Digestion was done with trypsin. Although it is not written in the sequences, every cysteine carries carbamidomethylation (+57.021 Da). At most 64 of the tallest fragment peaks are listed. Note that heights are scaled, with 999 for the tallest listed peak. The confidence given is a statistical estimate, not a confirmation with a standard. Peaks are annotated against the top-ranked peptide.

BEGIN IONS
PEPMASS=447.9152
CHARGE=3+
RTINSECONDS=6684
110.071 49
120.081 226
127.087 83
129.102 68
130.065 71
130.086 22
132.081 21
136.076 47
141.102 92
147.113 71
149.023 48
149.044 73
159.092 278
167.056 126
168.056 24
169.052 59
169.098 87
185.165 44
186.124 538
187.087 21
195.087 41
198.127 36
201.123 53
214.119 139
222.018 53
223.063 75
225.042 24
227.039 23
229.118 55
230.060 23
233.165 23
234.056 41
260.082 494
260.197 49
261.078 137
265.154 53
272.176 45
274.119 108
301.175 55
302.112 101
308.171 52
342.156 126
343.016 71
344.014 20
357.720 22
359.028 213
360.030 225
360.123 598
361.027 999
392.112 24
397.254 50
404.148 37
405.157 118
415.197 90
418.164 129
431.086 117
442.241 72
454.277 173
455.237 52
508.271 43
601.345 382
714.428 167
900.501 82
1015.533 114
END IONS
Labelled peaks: 147.113 -> y1, 260.197 -> y2, 397.254 -> y3, 454.277 -> y4, 601.345 -> y5, 301.175 -> y5++, 714.428 -> y6, 357.720 -> y6++, 900.501 -> y7, 1015.533 -> y8, 508.271 -> y8++, 214.119 -> b2, 129.102 -> y1-H2O, 130.086 -> y1-NH3, 186.124 -> a2, 442.241 -> parent-NH3+++, 308.171 -> int. GHI, 342.156 -> int. FGH, 415.197 -> int. IDW, 455.237 -> int. LFGH, 110.071 -> imm(H), 120.081 -> imm(F), 159.092 -> imm(W)
Proposed sequence: NVIDWLFGHIK
Estimated confidence: confident
Modifications: none
Calculated monoisotopic mass: 1340.7241 Da
Precursor mass error: -0.2 ppm
Backbone bonds with an ion: 9 of 10
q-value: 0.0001